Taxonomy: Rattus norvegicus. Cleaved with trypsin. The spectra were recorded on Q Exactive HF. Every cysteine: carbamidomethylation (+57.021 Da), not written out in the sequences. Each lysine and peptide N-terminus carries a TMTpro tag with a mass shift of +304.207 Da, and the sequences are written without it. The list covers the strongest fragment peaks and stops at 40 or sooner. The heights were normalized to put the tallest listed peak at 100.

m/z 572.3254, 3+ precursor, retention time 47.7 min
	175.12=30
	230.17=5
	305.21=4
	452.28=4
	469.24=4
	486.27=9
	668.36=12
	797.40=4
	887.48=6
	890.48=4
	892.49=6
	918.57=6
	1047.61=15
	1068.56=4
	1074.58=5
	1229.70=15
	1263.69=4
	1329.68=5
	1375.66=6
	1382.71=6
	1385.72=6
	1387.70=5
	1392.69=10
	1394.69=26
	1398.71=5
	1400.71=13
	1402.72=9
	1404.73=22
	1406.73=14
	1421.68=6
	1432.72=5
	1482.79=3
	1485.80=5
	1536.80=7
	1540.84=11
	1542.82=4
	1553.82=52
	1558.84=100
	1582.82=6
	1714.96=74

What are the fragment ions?
175.12 → y1 +R
486.27 → y4 +PVD
918.57 → y5 +K
1047.61 → y6 +E
1263.69 → y8 +TD
452.28 → b1 +F
668.36 → b3 +TD
797.40 → b4 +E
1229.70 → b5 +K
1540.84 → b8 +PVD
469.24 → y4-NH3
1714.96 → precursor
305.21 → intact tag

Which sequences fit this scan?
FTDEKPVDR - 99%